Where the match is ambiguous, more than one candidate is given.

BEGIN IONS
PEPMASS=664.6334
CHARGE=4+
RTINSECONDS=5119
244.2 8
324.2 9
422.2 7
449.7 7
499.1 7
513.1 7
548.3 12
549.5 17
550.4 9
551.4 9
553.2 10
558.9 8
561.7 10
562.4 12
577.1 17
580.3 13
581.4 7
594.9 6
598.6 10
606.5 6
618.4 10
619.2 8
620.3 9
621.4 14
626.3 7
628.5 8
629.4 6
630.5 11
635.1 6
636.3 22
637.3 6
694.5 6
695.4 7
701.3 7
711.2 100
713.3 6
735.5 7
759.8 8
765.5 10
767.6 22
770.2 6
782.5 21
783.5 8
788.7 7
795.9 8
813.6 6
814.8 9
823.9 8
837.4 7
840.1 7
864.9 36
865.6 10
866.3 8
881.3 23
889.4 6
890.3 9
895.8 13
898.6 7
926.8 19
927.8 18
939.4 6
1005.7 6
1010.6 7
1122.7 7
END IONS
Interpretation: QLEQVIAINLLPSRDTQYLSLIK
Assignment confidence: good
Also possible: none found
Modified residues: none
Theoretical neutral mass: 2654.5007 Da
Matched intensity: 36%
Cleavages seen: 7 of 22
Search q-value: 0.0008
Observed mass: 2654.504 Da
Order not fixed by the main ion series: Q1-V5, I6-A7, N9-L10, P12-R14, D15-T16, Q17-K23
Fragment ions:
| m/z | ion |
|---|---|
| 711.2 | y12++ |
| 864.9 | y7 |
| 881.3 | y15++ |
| 767.6 | y13++ |
| 782.5 | b7 |
| 895.8 | b8 |
| 765.5 | b7-NH3 |
| 598.6 | b5 |
| 783.5 | b7 isotope |
| 1122.7 | b10 |
| 788.7 | b14++ |
| 694.5 | b6-NH3 |

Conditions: Origin (species): Ovis aries. The sample: strain: Ile-de-France; material: granulosa cells from preovulatory follicles; fraction: gel band 2. The proteins were cleaved with trypsin. Analysis was carried out on LTQ Orbitrap Velos. The fragment scans are low resolution (about ±0.5 m/z).